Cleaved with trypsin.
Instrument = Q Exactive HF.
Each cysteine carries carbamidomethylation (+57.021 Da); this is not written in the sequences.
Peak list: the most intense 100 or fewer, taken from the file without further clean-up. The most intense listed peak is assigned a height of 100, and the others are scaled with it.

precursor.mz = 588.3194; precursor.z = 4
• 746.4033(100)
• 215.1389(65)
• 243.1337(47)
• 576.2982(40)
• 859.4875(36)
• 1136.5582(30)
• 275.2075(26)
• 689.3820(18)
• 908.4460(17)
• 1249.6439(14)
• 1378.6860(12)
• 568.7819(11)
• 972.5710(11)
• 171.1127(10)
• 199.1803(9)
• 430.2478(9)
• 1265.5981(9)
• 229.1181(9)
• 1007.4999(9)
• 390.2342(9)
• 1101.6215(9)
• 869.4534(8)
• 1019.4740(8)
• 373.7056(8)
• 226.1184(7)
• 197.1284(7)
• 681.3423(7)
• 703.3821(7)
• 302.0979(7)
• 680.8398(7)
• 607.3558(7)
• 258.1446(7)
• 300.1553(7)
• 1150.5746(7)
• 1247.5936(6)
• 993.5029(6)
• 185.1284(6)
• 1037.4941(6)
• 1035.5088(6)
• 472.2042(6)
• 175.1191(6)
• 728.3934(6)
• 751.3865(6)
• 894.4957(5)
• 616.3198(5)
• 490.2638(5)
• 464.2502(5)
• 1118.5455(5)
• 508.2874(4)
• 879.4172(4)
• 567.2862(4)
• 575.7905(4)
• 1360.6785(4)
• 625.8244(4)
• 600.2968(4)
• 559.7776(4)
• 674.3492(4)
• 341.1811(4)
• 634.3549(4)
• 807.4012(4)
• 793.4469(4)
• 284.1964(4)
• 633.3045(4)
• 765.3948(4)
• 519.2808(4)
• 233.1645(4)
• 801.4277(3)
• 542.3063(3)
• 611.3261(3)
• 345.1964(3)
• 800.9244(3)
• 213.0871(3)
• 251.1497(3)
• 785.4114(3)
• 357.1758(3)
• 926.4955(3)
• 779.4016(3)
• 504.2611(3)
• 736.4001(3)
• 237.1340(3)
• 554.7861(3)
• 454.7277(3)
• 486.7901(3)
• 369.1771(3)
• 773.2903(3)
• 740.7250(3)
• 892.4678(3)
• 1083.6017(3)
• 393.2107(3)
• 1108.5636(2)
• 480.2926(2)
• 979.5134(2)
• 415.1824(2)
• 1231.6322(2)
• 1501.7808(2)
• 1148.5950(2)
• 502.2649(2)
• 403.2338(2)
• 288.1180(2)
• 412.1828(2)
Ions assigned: 171.1127 -> int LG, 215.1389 -> a2, 229.1181 -> int EV, 237.1340 -> int HV, 243.1337 -> b2, 251.1497 -> int IH, 258.1446 -> int TGV, 275.2075 -> y2, 284.1964 -> int LLG, 288.1180 -> int ETG, 300.1553 -> int LGE, 302.0979 -> int GDE, 345.1964 -> y6++, 357.1758 -> int GLGE, 373.7056 -> y7++, 390.2342 -> y3, 415.1824 -> int LGED, 430.2478 -> y8++, 486.7901 -> y9++, 502.2649 -> b10-H2O++, 519.2808 -> y4, 542.3063 -> y10-H2O++, 575.7905 -> b11++, 576.2982 -> y5, 616.3198 -> b12-H2O++, 680.8398 -> b13-H2O++, 681.3423 -> b13-H2O++ isotope, 689.3820 -> y6, 703.3821 -> y20+++, 728.3934 -> y7-H2O, 746.4033 -> y7, 751.3865 -> y14++, 800.9244 -> y15++, 801.4277 -> y15++ isotope, 859.4875 -> y8, 869.4534 -> y16++, 972.5710 -> y9, 1083.6017 -> y10-H2O, 1101.6215 -> y10, 1150.5746 -> b11, 1231.6322 -> b12-H2O, 1249.6439 -> b12, 1360.6785 -> b13-H2O, 1378.6860 -> b13, 1501.7808 -> y14
Top candidate: IETGVIHVGDEVELLGLGEDKK, probability 0.99
Elemental formula: C103H172N26O36; Calculated monoisotopic mass: 2349.2428 Da; Mass error: +2.4 ppm; Intensity explained: 66%; Backbone bonds with an ion: 14 of 21; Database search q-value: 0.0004; Neutral mass: 2349.248 Da; Order not shown by the fragments: I1-E2, T3-I6, G9-E11